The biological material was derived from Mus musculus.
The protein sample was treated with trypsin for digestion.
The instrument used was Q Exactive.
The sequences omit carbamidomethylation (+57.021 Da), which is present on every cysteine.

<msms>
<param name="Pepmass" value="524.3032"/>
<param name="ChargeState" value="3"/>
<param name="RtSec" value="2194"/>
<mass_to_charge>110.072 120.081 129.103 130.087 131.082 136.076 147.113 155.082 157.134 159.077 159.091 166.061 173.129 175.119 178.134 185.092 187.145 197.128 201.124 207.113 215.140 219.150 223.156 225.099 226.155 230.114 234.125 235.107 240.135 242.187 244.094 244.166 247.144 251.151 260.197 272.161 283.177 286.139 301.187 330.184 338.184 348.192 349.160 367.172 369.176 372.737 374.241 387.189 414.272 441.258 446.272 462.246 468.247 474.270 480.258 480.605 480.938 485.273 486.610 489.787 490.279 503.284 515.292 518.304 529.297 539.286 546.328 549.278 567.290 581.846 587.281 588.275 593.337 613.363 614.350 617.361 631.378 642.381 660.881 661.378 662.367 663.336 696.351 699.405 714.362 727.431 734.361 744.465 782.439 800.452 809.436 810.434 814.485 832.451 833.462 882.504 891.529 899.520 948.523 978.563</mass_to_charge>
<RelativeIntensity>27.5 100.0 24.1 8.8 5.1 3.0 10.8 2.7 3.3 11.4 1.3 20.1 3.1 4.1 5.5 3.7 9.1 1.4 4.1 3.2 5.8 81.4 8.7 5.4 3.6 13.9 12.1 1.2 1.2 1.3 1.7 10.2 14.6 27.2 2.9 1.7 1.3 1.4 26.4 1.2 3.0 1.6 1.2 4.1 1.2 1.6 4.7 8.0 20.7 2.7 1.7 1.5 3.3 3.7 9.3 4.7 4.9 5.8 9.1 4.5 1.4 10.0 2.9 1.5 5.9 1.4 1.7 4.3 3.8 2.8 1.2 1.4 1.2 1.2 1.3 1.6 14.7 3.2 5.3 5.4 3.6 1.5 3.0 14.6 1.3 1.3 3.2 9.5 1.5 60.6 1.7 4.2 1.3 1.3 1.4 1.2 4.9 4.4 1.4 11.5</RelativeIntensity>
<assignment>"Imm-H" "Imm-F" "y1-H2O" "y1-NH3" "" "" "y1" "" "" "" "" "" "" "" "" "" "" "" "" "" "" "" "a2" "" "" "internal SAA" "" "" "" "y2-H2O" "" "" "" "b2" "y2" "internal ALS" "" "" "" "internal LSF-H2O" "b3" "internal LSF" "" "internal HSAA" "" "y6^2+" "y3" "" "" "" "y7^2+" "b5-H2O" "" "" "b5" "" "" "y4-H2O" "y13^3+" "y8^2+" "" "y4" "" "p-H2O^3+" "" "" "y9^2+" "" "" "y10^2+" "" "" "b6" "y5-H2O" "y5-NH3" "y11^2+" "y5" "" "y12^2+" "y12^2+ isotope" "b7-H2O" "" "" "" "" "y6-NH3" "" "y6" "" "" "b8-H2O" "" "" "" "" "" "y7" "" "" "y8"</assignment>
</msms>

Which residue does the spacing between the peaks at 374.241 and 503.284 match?
It works out to 129.043, which fits glutamate (E) (residue mass 129.043).

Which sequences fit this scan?
IHSAALSFLKENLK - near certain